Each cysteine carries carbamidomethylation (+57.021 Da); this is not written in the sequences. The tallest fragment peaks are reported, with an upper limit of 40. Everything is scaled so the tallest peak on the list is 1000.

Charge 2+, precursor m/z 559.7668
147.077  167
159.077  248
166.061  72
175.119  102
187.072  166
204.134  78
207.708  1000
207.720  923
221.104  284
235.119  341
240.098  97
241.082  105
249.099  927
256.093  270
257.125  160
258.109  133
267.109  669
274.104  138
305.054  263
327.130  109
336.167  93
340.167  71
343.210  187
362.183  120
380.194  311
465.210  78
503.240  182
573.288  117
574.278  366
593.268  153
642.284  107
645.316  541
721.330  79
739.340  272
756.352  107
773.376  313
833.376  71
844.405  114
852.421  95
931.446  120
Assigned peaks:
147.08 y1 +Q
642.28 y5
739.34 y6 +P
852.42 y7 +I
267.11 b2 +EH
380.19 b3 +I
844.41 b7
257.13 y2-H2O
258.11 y2-NH3
721.33 y6-H2O
249.10 b2-H2O
362.18 b3-H2O
336.17 internal PHT
465.21 internal PHTE
593.27 internal PHTEQ
Possible sequences:
* EHIPHTEQQ (confidence 99%)
Calculated monoisotopic mass: 1117.5152 Da
Explained intensity: 36%
Backbone bonds with an ion: 5 of 8
Protein: SPARC-like protein 1 (Sparcl1, P70663)
Position in protein: 285-293
Organism: Mus musculus
Precursor neutral mass: 1117.519 Da

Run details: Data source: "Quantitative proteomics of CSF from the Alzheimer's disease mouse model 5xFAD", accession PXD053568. The sample under study is from Mus musculus. Recorded for this sample: material: cerebrospinal fluid. Digestion enzyme: trypsin. These are HCD spectra acquired on Q Exactive HF.